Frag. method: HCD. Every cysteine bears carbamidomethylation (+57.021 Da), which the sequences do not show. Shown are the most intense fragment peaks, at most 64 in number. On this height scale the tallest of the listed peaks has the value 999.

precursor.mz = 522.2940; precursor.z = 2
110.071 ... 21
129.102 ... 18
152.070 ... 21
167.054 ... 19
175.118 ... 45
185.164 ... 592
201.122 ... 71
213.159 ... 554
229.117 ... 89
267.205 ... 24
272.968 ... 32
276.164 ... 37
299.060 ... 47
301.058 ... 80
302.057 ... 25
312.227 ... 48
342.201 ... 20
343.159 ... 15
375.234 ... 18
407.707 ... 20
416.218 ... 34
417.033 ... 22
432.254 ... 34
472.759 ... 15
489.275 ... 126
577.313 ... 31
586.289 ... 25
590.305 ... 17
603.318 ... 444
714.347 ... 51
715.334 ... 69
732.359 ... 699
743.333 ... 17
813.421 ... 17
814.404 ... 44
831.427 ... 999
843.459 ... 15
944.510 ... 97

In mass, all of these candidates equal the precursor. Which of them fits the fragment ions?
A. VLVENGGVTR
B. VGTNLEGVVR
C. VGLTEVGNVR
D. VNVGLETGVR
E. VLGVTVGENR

The answer is VLVENGGVTR, option A. b and y ions with a match: 13 for A, 3 for B, 3 for C, 4 for D and 6 for E.

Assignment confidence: near certain, 99%
Annotation:
175.118: y1
185.164: a2
201.122: internal-VT
213.159: b2
229.117: internal-VE
276.164: y2
312.227: b3
342.201: internal-LVE
343.159: internal-VEN
375.234: y3
407.707: y8-NH3^2+
416.218: y8^2+
432.254: y4
472.759: y9^2+
489.275: y5
586.289: y6-NH3
603.318: y6
714.347: y7-H2O
715.334: y7-NH3
732.359: y7
813.421: y8-H2O
814.404: y8-NH3
831.427: y8
944.510: y9